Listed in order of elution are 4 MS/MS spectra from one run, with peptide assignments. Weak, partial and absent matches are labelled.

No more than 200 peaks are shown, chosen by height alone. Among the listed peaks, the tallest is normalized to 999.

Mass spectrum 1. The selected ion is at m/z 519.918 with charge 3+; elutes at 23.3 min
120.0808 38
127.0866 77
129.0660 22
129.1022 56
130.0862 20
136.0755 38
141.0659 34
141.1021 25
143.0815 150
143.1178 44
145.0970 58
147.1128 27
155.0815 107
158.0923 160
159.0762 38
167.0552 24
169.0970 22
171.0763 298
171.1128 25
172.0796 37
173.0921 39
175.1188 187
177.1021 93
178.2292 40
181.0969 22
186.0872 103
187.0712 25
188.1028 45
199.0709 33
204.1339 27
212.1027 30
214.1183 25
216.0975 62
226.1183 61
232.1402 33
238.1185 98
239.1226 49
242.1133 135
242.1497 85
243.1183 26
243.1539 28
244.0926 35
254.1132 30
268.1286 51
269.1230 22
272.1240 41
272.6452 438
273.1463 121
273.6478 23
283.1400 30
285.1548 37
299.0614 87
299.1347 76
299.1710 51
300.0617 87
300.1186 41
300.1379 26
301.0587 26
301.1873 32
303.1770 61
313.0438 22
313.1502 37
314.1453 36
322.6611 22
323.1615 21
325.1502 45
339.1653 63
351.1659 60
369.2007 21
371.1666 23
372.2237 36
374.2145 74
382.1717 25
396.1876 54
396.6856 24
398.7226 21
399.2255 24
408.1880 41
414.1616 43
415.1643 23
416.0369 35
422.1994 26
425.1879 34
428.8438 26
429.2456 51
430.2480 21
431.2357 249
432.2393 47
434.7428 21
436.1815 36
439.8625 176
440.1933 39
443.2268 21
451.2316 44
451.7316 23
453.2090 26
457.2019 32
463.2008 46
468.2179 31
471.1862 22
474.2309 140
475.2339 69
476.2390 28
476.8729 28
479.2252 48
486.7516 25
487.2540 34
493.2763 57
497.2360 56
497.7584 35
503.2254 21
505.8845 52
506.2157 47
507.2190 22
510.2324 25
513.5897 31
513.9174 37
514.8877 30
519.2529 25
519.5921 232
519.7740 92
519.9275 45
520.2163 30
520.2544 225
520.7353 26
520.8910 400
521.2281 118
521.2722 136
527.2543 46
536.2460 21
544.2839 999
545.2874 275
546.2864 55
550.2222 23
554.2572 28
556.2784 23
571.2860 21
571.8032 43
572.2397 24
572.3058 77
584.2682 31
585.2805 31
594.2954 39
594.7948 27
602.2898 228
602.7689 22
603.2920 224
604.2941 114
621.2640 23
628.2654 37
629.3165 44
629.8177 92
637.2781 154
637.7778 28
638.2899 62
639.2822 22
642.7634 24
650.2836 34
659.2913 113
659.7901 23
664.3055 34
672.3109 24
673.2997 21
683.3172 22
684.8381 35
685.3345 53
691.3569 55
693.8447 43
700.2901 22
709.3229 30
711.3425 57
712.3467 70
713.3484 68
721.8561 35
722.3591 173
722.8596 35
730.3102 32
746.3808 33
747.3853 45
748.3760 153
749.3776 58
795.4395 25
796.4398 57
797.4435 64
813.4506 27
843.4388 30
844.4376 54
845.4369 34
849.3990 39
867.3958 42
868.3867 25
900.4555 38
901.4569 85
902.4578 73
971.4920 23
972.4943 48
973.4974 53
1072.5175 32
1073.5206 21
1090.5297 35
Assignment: no confident match

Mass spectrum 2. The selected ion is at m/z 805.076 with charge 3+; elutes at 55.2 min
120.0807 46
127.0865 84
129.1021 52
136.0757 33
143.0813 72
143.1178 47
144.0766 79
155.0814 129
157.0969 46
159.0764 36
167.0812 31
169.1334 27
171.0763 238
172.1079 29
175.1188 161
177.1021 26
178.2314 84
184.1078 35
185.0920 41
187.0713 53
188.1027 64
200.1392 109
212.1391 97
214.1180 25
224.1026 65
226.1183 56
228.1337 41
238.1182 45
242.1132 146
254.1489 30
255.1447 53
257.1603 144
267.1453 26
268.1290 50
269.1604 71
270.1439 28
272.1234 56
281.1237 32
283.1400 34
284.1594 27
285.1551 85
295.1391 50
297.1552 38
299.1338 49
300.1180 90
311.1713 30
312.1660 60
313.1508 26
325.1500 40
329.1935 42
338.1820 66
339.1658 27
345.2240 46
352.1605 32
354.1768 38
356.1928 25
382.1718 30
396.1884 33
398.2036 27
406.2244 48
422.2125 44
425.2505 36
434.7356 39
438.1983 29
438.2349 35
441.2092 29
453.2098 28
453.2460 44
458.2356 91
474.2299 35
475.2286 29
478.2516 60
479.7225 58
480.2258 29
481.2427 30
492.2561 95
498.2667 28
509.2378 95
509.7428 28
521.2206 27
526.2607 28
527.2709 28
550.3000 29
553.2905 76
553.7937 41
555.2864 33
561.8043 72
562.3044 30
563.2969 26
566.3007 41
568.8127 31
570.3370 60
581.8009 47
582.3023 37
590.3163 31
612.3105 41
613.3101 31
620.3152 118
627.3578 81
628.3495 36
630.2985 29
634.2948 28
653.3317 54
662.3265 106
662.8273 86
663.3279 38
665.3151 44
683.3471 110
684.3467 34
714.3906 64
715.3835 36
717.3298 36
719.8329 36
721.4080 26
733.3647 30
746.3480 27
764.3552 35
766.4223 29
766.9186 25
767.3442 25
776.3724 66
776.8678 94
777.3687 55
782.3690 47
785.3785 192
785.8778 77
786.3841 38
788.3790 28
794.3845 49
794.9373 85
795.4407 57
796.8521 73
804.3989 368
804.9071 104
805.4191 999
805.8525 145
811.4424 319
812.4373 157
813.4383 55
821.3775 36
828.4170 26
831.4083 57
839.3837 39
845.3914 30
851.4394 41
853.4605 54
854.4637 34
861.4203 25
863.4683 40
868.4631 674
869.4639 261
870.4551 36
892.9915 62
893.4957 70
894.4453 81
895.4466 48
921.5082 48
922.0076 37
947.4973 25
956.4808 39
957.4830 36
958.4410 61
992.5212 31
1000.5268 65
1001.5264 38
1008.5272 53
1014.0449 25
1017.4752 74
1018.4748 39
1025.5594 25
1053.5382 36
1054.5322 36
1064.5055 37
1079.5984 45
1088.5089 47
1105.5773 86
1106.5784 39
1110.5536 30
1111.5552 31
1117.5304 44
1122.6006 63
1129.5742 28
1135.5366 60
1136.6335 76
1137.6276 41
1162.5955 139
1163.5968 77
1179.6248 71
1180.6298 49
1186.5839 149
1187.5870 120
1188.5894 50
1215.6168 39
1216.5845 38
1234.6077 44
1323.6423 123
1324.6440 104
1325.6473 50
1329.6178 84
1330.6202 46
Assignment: GETGPSGPVGPAGAVGPR(cit)GPSGPQGIR (prob. 0.90)
Calculated monoisotopic mass: 2412.2146 Da
Fragment ions: 175.1188 is y1 +R | 345.2240 is y3 +GI | 570.3370 is y5 +PQ | 627.3578 is y6 +G | 714.3906 is y7 +S | 811.4424 is y8 +P | 406.2244 is y8++ | 868.4631 is y9 +G | 434.7356 is y9++ | 1122.6006 is y11 +PR(cit) | 561.8043 is y11++ | 1179.6248 is y12 +G | 590.3163 is y12++ | 187.0713 is b2 +GE | 782.3690 is b9 | 839.3837 is b10 +G | 1064.5055 is b13 +PAG | 1135.5366 is b14 +A | 1234.6077 is b15 +V | 851.4394 is y9-NH3 | 1008.5272 is y10-NH3 | 1105.5773 is y11-NH3 | 553.2905 is y11-NH3++ | 1162.5955 is y12-NH3 | 581.8009 is y12-NH3++ | 764.3552 is b9-H2O | 821.3775 is b10-H2O | 1117.5304 is b14-H2O | 1111.5552 is b26-NH3++ | 159.0764 is a2 | 224.1026 is int(GPS-H2O) | 226.1183 is int(GPA) | 228.1337 is int(GAV) | 242.1132 is int(GPS) | 254.1489 is int(GPV) | 283.1400 is int(GPQ) | 285.1551 is int(GAVG) | 297.1552 is int(PAGA) | 299.1338 is int(GPSG) | 311.1713 is int(GPVG) | 312.1660 is int(GPR(cit)) | 339.1658 is int(PSGP) | 438.2349 is int(PSGPV) | 453.2460 is int(PAGAVG) | 553.7937 is y11-NH3++ iso1 | 562.3044 is y11++ iso1 | 582.3023 is y12-NH3++ iso1 | 869.4639 is y9 iso1 | 1106.5784 is y11-NH3 iso1 | 1163.5968 is y12-NH3 iso1 | 1180.6298 is y12 iso1

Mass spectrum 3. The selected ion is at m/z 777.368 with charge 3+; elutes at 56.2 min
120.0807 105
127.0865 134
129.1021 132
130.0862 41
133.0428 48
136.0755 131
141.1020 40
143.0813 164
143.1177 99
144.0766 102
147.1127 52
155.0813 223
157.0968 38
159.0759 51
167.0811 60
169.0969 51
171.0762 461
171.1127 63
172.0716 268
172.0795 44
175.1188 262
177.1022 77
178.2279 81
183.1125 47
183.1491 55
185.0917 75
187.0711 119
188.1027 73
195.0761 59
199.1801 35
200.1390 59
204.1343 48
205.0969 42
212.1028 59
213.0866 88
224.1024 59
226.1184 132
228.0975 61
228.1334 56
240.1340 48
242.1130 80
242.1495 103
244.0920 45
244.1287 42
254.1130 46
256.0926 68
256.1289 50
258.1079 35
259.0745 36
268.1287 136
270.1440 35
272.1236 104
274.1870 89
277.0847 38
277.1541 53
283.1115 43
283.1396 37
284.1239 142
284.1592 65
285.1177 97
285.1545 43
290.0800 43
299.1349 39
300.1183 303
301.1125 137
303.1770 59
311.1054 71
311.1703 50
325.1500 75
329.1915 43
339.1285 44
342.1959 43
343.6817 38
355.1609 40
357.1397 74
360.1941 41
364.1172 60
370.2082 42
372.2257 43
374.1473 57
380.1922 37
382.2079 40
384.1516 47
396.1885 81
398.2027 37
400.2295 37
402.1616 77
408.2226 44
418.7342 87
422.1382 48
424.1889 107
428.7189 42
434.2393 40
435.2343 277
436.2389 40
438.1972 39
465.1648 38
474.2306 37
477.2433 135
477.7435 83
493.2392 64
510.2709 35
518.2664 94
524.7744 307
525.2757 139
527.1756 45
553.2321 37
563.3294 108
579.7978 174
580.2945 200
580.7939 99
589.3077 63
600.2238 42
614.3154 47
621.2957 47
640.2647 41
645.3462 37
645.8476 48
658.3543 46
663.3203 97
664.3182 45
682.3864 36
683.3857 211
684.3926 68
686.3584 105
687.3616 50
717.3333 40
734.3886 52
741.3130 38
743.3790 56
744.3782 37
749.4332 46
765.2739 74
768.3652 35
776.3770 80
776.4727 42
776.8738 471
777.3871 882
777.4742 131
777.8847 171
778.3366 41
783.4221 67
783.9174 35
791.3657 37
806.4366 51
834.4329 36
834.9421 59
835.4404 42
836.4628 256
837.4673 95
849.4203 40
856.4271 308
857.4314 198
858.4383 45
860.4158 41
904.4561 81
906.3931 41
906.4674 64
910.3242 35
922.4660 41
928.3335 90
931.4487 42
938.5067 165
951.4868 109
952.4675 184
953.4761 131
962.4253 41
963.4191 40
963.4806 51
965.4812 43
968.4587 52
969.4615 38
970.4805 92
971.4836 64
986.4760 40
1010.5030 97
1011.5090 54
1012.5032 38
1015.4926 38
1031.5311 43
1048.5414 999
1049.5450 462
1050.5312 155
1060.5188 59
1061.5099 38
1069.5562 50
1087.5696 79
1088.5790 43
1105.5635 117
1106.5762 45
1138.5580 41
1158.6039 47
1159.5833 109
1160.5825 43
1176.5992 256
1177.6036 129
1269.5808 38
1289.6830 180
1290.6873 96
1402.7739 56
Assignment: (cam)-GGETSEM(ox)YLIQPDSSVKPYR (prob. 0.75)
Fragment ions: 175.1188 is y1 +R | 435.2343 is y3 +PY | 563.3294 is y4 +K | 749.4332 is y6 +SV | 836.4628 is y7 +S | 418.7342 is y7++ | 951.4868 is y8 +D | 1048.5414 is y9 +P | 524.7744 is y9++ | 1176.5992 is y10 +Q | 1289.6830 is y11 +I | 645.3462 is y11++ | 1402.7739 is y12 +L | 783.4221 is y13++ +Y | 1015.4926 is y17++ | 172.0716 is b2 +(cam)-GG | 301.1125 is b3 +E | 402.1616 is b4 +T | 765.2739 is b7 +SEM(ox) | 928.3335 is b8 +Y | 1159.5833 is y10-NH3 | 579.7978 is y10-H2O++ | 580.2945 is y10-NH3++ | 384.1516 is b4-H2O | 600.2238 is b6-H2O | 910.3242 is b8-H2O | 144.0766 is a2 | 300.1183 is int(PDS) | 364.1172 is int(SEM(ox)) | 424.1889 is int(M(ox)YL) | 465.1648 is int(TSEM(ox)) | 553.2321 is int(EM(ox)YL) | 614.3154 is int(PDSSVK) | 136.0755 is imm. Y | 436.2389 is y3 iso1 | 525.2757 is y9++ iso1 | 580.7939 is y10-NH3++ iso1 | 645.8476 is y11++ iso1 | 783.9174 is y13++ iso1 | 837.4673 is y7 iso1 | 1049.5450 is y9 iso1 | 1160.5825 is y10-NH3 iso1 | 1177.6036 is y10 iso1 | 1290.6873 is y11 iso1

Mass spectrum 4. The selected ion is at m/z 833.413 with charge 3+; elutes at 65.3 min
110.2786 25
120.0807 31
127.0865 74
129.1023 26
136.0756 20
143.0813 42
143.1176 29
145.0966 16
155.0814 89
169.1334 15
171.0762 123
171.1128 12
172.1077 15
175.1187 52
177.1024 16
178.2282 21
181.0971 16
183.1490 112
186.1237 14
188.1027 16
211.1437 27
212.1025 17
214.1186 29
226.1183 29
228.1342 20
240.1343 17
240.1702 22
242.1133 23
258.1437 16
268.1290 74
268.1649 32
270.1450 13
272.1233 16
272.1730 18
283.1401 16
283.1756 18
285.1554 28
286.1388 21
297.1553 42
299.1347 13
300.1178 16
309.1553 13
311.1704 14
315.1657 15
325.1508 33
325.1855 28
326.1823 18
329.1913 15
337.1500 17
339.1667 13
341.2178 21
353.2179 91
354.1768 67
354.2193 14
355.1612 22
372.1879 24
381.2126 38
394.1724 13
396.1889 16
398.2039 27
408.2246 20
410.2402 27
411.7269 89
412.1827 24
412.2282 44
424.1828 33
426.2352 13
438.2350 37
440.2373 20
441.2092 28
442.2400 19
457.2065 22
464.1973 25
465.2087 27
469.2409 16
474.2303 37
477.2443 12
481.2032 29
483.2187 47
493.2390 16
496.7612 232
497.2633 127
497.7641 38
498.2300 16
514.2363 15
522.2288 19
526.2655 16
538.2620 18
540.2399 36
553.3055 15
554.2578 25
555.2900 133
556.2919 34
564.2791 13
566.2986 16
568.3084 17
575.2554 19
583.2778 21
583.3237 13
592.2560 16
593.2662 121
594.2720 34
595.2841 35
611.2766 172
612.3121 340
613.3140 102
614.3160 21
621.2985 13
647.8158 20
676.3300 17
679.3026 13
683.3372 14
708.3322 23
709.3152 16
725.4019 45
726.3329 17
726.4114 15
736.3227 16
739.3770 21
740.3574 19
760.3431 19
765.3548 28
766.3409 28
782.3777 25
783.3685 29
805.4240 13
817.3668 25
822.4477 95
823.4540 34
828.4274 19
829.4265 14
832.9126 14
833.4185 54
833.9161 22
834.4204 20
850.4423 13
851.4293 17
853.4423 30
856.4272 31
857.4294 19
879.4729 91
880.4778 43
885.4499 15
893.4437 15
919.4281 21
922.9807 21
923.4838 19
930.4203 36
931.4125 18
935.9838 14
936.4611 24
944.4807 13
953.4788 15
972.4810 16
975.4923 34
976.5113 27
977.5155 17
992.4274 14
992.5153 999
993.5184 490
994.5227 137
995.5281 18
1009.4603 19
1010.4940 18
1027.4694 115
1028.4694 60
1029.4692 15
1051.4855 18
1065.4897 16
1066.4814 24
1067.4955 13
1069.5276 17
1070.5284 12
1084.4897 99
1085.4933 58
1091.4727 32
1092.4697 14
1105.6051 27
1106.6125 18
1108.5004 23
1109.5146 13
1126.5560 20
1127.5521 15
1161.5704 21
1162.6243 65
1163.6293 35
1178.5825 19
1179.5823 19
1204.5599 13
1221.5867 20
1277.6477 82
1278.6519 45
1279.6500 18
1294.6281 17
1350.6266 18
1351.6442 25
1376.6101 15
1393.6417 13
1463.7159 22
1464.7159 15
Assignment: GPP(ox)GP(ox)VGP(ox)SGKDGANGIP(ox)GPIGP(ox)P(ox)GPR (prob. 0.45); GPP(ox)GP(ox)VGP(ox)SGKDGANGIP(ox)GPIGPP(ox)GP(ox)R (prob. 0.15)
The peaks do not settle the modification site.
Fragment ions (best match): 175.1187 is y1 +R | 272.1730 is y2 +P | 329.1913 is y3 +G | 442.2400 is y4 +P(ox) | 555.2900 is y5 +P(ox) | 612.3121 is y6 +G | 822.4477 is y8 +PI | 411.7269 is y8++ | 879.4729 is y9 +G | 440.2373 is y9++ | 992.5153 is y10 +P(ox) | 496.7612 is y10++ | 1105.6051 is y11 +I | 553.3055 is y11++ | 1162.6243 is y12 +G | 155.0814 is b2 +GP | 268.1290 is b3 +P(ox) | 325.1508 is b4 +G | 1393.6417 is b16 | 972.4810 is b22++ | 538.2620 is y5-NH3 | 595.2841 is y6-NH3 | 805.4240 is y8-NH3 | 975.4923 is y10-NH3 | 1204.5599 is b14-H2O | 1376.6101 is b16-NH3 | 127.0865 is a2 | 240.1343 is a3 | 297.1553 is a4 | 833.4185 is prec+++ | 143.0813 is int(P(ox)G-CO) | 143.1176 is int(GI-CO) | 171.0762 is int(P(ox)G) | 171.1128 is int(GI) | 183.1490 is int(PI-CO) | 186.1237 is int(GK) | 211.1437 is int(PI) | 268.1649 is int(GPI) | 270.1450 is int(GP(ox)V) | 285.1554 is int(NGI) | 325.1855 is int(GPIG) | 372.1879 is int(KDGA) | 381.2126 is int(IP(ox)GP) | 398.2039 is int(NGIP(ox)) | 438.2350 is int(P(ox)GPIG) | 412.2282 is y8++ iso1 | 497.2633 is y10++ iso1 | 497.7641 is y10++ iso2 | 556.2919 is y5 iso1 | 613.3140 is y6 iso1 | 614.3160 is y6 iso2 | 823.4540 is y8 iso1 | 880.4778 is y9 iso1 | 993.5184 is y10 iso1 | 994.5227 is y10 iso2 | 995.5281 is y10 iso3 | 1106.6125 is y11 iso1 | 1163.6293 is y12 iso1

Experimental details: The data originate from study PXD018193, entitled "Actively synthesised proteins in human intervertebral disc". Source species: Homo sapiens. The study examines newly synthesised proteins in human intervertebral disc tissue to compare young (scoliosis surgery) and aged degenerated discs. Nucleus pulposus and annulus fibrosus explants were cultured ex vivo with heavy arginine and lysine so that only newly made proteins carry the label. Sample details: material: annulus fibrosus; treatment: ex vivo explant culture with heavy arginine and lysine in hypoxia (1% oxygen); time: 7 days; medium: arginine- and lysine-free alpha-MEM with 10% dialysed FBS, Arg6 and Lys4. The protein sample was treated with trypsin for digestion. Setup: Orbitrap Fusion Lumos, HCD.